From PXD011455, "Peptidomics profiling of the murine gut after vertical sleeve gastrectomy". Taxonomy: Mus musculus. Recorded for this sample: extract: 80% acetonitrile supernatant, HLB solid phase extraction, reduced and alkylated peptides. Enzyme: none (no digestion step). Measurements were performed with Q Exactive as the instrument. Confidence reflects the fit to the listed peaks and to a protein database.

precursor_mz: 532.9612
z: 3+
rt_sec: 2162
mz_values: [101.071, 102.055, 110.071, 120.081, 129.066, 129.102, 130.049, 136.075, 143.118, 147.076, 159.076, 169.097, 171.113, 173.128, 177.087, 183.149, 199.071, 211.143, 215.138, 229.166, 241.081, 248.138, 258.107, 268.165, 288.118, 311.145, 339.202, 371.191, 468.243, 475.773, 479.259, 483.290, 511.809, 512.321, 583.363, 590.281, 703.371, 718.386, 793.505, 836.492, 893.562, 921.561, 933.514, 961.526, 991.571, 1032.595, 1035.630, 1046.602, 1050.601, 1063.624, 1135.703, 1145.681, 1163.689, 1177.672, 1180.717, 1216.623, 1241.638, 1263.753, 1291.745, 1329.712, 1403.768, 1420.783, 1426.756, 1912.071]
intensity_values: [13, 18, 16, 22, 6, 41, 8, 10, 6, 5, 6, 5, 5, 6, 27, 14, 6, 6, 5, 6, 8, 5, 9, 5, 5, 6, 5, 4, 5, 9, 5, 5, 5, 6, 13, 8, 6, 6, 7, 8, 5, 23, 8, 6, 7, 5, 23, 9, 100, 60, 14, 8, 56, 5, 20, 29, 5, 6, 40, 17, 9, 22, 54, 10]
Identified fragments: 177.09 -> y(2) +SA, 583.36 -> b(5), 793.51 -> b(7) +PL, 921.56 -> b(9) +GA, 1050.60 -> b(10) +E, 1163.69 -> b(11) +L, 1291.75 -> b(12) +Q, 1420.78 -> b(13) +E, 159.08 -> y(2)-H2O, 288.12 -> y(3)-H2O, 1032.60 -> b(10)-H2O, 1145.68 -> b(11)-H2O, 1403.77 -> b(13)-NH3, 893.56 -> a(9), 1263.75 -> a(12), 258.11 -> internal-GAE, 268.17 -> internal-VAP, 339.20 -> internal-APLG, 371.19 -> internal-ELQ, 468.24 -> internal-PLGAE, 101.07 -> Imm-Q, 102.06 -> Imm-E
First choice: RQKVAPLGAELQESA - 99%
PTMs: none
Intensity explained: 43%
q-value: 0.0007
From protein: Apolipoprotein A-I (Apoa1, Q00623)
Observed mass: 1595.862 Da
Stretches of unproven order: R1-A5, P6-L7, G8-A9, S14-A15